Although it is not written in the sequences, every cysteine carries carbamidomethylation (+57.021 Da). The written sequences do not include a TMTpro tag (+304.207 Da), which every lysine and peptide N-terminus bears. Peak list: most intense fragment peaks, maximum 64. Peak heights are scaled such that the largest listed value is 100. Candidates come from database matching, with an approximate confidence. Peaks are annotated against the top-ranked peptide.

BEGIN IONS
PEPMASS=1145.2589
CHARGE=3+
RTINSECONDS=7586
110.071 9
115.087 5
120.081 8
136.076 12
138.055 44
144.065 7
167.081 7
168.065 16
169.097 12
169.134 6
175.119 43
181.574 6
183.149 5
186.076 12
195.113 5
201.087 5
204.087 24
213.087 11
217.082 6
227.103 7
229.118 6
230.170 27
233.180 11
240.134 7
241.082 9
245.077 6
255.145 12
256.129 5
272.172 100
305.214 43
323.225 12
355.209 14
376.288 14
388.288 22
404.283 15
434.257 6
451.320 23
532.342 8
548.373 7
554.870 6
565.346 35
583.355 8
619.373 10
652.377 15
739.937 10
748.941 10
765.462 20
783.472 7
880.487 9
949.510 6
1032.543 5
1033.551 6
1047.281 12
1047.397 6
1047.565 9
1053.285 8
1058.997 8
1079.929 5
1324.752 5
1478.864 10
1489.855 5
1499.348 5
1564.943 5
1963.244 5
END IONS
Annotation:
ion	m/z
y1	175.119
y2	272.172
b1	404.283
b2	532.342
y2-NH3	255.145
y3-H3PO4	355.209
y5-H3PO4	565.346
y6-H3PO4	652.377
y7-H3PO4	765.462
y8-H3PO4	880.487
y11-H3PO4++	748.941
a1	376.288
int GEK	619.373
cleaved tag	305.214
Potential peptides:
* VQS[Phospho]LEGEKLS[Phospho]PKSDISPLT[Phospho]PR | about even
* VQSLEGEKLS[Phospho]PKS[Phospho]DISPLT[Phospho]PR | about even

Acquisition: The sample was taken from Homo sapiens. Sample details: material: cortical organoids. Digested with trypsin. Fragmentation was carried out by HCD, with Orbitrap Fusion Lumos as the instrument.